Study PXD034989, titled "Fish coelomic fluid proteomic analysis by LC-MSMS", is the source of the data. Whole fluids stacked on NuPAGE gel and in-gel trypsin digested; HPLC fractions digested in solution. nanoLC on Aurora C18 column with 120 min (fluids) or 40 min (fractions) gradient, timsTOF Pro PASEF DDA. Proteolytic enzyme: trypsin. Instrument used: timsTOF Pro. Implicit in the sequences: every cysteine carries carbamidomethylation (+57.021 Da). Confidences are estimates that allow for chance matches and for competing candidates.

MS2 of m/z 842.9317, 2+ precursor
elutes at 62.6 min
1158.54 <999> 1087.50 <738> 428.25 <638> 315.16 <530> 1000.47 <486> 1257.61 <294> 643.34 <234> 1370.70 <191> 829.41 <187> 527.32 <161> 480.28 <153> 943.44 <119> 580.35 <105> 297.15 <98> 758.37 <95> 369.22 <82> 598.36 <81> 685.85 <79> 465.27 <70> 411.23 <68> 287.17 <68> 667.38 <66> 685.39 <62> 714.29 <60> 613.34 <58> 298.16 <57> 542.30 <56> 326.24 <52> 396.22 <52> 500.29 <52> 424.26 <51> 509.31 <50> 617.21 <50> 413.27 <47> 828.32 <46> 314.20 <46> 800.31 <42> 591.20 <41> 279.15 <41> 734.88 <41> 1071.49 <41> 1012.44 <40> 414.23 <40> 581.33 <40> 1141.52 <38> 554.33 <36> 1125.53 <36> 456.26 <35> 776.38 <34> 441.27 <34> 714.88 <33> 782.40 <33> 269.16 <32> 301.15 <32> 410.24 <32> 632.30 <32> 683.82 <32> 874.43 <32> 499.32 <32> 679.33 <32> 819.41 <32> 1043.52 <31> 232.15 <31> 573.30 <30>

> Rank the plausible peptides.
1. NSLLVASGNADYGYLK (99%)

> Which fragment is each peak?
480.28: y4
643.34: y5
758.37: y6
829.41: y7
943.44: y8
1000.47: y9
1087.50: y10
1158.54: y11
1257.61: y12
1370.70: y13
685.85: y13++
315.16: b3
428.25: b4
527.32: b5
598.36: b6
685.39: b7
1141.52: y11-NH3
297.15: b3-H2O
410.24: b4-H2O
411.23: b4-NH3
509.31: b5-H2O
580.35: b6-H2O
581.33: b6-NH3
667.38: b7-H2O
287.17: a3
499.32: a5
314.20: internal SLL